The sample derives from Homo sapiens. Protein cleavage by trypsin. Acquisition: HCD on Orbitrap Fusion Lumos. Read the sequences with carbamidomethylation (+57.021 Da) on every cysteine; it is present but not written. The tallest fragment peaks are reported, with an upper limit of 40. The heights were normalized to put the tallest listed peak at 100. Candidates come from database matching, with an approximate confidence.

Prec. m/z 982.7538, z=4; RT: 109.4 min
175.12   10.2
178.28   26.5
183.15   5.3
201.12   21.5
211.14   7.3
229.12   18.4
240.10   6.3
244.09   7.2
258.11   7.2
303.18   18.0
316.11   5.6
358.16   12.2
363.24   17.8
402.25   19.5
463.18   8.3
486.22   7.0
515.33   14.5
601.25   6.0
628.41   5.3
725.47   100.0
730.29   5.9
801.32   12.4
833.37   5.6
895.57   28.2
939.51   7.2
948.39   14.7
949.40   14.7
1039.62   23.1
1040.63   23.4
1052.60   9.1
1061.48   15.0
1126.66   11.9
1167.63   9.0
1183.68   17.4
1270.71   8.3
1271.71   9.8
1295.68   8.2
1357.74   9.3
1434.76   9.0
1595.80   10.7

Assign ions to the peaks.
y1	175.12
y2	303.18
y3	402.25
y4	515.33
y5	628.41
y6	725.47
y6²⁺	363.24
y8	895.57
y10	1039.62
y11	1126.66
y12	1183.68
y13	1270.71
y14	1357.74
b2	229.12
b3	358.16
b4	486.22
b5	601.25
b6	730.29
b7	801.32
b8	948.39
b9	1061.48
a2	201.12
internal IP-CO	183.15
internal IP	211.14
internal EQ-H2O	240.10
internal QD	244.09
internal EQ	258.11
internal DEA	316.11
internal DEAF	463.18
b8 iso1	949.40
y10 iso1	1040.63
y13 iso1	1271.71

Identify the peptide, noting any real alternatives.
DLEQDEAFIPVGESLKDLIDQSQSSGSGSGLPLLVQR [0.99]

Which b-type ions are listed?
b2, b3, b4, b5, b6, b7, b8 and b9.

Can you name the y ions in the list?
y1, y2, y3, y4, y5, y6, y8, y10, y11, y12, y13 and y14.

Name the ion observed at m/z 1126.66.
mz=1126.66; ion=y11; description=the last 11 residues (SGSGLPLLVQR), charge 1+

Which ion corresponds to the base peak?
m/z 725.47 = y6; the last 6 residues (PLLVQR), charge 1+.